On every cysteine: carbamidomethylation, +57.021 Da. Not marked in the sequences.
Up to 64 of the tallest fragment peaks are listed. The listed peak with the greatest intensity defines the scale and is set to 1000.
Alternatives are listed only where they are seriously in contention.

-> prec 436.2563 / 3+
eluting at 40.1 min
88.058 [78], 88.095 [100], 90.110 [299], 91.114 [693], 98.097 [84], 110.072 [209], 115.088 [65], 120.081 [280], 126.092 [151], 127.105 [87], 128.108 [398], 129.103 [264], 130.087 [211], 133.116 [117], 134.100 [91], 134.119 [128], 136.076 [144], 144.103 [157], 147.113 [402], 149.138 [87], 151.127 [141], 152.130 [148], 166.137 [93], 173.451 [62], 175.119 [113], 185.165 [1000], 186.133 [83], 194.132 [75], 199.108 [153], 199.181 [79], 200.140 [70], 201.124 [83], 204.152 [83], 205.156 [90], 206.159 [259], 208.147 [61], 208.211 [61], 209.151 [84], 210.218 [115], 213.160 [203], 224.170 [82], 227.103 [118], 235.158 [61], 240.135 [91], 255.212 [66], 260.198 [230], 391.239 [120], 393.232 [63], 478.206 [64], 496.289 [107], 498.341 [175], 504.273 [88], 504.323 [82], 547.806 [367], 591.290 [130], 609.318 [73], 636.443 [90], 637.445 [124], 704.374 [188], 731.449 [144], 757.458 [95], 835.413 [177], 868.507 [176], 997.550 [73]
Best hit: VLPEHNLLMIK
Probability: 0.99
Close rivals: none
Mods: none
Elemental formula: C60H103N15O15S
Calculated monoisotopic mass: 1305.7479 Da
Precursor error: -0.6 ppm
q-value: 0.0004
Residues the ladder does not order: V1-L2, N6-L7
Interpreted peaks: H immonium at 110.072, y1-H2O at 129.103, y1-NH3 at 130.087, y1 at 147.113, a2 at 185.165, b2 at 213.160, y2 at 260.198, y3 at 391.239, internal PEHN at 478.206, y4 at 504.323, y9(2+) at 547.806, internal PEHNL at 591.290, internal PEHNLL at 704.374, y6 at 731.449, y7 at 868.507, y8 at 997.550

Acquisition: Sample details: organism: mouse cecal microbiota; treatment: 100% U-13C glucose labelling; medium: deoxygenated M9 medium with 0.3 g/L sodium thioglycolate; setting: anaerobic incubation. The digest was prepared with trypsin. Acquisition details: instrument Orbitrap Fusion Lumos, fragmentation HCD.